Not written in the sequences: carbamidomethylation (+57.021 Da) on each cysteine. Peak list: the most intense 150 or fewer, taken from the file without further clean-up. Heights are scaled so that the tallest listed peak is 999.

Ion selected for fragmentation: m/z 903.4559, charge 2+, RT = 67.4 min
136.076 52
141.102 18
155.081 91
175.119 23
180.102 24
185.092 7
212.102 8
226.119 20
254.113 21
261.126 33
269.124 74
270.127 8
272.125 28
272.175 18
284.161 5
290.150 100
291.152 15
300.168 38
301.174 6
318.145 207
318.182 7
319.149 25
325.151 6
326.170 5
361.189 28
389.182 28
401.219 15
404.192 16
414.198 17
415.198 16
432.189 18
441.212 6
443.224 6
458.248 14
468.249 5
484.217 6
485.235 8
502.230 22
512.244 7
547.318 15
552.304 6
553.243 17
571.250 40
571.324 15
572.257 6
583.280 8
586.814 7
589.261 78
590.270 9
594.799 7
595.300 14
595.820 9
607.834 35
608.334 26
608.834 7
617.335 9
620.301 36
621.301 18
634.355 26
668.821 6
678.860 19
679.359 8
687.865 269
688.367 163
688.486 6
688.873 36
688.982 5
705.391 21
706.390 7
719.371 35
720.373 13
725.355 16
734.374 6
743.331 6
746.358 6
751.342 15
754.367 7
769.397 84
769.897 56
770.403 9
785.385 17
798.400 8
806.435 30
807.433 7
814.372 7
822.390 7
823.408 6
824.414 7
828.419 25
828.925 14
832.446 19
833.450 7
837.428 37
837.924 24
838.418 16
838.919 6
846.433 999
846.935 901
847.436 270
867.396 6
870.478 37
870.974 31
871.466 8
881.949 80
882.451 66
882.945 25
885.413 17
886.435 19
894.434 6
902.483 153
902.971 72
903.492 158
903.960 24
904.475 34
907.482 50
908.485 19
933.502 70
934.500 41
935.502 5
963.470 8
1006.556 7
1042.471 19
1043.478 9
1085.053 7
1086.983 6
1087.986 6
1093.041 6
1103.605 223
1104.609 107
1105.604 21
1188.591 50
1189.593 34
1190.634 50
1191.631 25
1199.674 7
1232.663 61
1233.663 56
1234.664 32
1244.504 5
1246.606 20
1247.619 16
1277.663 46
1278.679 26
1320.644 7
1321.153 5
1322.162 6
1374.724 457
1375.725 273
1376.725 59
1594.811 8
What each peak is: immonium Y at 136.076; internal-PG at 155.081; y1 at 175.119; internal-PS at 185.092; b2 at 212.102; internal-PSS-H2O at 254.113; internal-YP at 261.126; b3 at 269.124; b3 isotope at 270.127; internal-PSS at 272.125; internal-SPV at 284.161; internal-PGY at 318.145; internal-PGY isotope at 319.149; a4 at 404.192; internal-PGYP at 415.198; b4 at 432.189; internal-PSSPV at 468.249; internal-PGYPS at 502.230; y5 at 547.318; y11++ at 552.304; y12-H2O++ at 586.814; internal-PGYPSS at 589.261; internal-PGYPSS isotope at 590.270; y12++ at 595.820; y6 at 634.355; y14-H2O++ at 678.860; y14-H2O++ isotope at 679.359; y14++ at 687.865; y14++ isotope at 688.367; y14++ 2nd isotope at 688.873; y7 at 705.391; y7 isotope at 706.390; y15++ at 769.397; y15++ isotope at 769.897; y15++ 2nd isotope at 770.403; y8 at 806.435; y8 isotope at 807.433; y17-H2O++ at 837.428; y17-H2O++ isotope at 837.924; y17-H2O++ 2nd isotope at 838.418; y17-H2O++ 3rd isotope at 838.919; y17++ at 846.433; y17++ isotope at 846.935; y17++ 2nd isotope at 847.436; y9 at 907.482; y9 isotope at 908.485; y10 at 1006.556; y11 at 1103.605; y11 isotope at 1104.609; y11 2nd isotope at 1105.604; y12 at 1190.634; y12 isotope at 1191.631; y13 at 1277.663; y14 at 1374.724; y14 isotope at 1375.725; y14 2nd isotope at 1376.725; y16 at 1594.811
Rank 1: [Carbamyl]-APGYPSSPVTTASGTTLR [very strong, 99%]
Mods: carbamylation on the N-terminus
Formula: C77H124N22O28
Matched intensity: 71%
From protein: Chromodomain-helicase-DNA-binding protein 8 (CHD8, Q9HCK8)
Protein positions: 2513-2530
Species: Homo sapiens
Observed mass: 1804.897 Da

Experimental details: Sample from Homo sapiens. Sample details: strain: U2OS; treatment: hydroxyurea; time: 24 h; extract: His10-SUMO-2 conjugate purification (denaturing). The peptides result from digestion with trypsin. Fragmentation type: HCD.